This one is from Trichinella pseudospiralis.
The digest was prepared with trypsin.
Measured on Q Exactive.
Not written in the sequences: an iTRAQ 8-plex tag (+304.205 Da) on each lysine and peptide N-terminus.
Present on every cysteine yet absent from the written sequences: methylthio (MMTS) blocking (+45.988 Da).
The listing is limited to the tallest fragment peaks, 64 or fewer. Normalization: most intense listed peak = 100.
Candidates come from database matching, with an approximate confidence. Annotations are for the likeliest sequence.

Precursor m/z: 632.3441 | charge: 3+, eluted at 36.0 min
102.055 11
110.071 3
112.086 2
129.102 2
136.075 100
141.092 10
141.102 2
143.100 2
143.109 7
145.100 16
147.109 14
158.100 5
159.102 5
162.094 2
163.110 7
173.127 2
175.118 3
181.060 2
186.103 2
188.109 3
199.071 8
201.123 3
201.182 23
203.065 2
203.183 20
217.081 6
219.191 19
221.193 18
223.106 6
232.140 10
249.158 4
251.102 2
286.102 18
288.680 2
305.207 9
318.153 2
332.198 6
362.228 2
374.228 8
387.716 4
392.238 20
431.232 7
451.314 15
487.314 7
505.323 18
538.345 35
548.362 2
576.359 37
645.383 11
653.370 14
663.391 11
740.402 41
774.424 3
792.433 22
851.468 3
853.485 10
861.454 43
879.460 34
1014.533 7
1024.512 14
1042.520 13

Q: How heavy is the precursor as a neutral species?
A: Mass (neutral) 1894.010 Da, computed as (m/z − 1.00728) × 3.

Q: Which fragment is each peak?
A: 102.06 imm E, 136.08 imm Y, 173.13 internal-IS-28, 199.07 internal-SE-18, 201.12 internal-IS, 203.07 internal-SD, 217.08 internal-SE, 223.11 internal-SY-28, 251.10 internal-SY, 305.21 intact tag, 392.24 b1, 451.31 y1, 487.31 b2-18, 505.32 b2, 538.35 y2, 548.36 a3, 576.36 b3, 645.38 b4-18, 653.37 y3, 663.39 b4, 740.40 y4, 774.42 b5-18, 792.43 b5, 851.47 a6, 853.49 y5, 861.45 b6-18, 879.46 b6, 1014.53 a7, 1024.51 b7-18, 1042.52 b7

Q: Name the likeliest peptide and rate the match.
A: SLASESYISDSK (prob. 0.99)

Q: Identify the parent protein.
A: Enteropeptidase (Tmprss15, A0A0V0XJU4), residues 484 to 495.

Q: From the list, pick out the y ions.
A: y1, y2, y3, y4 and y5.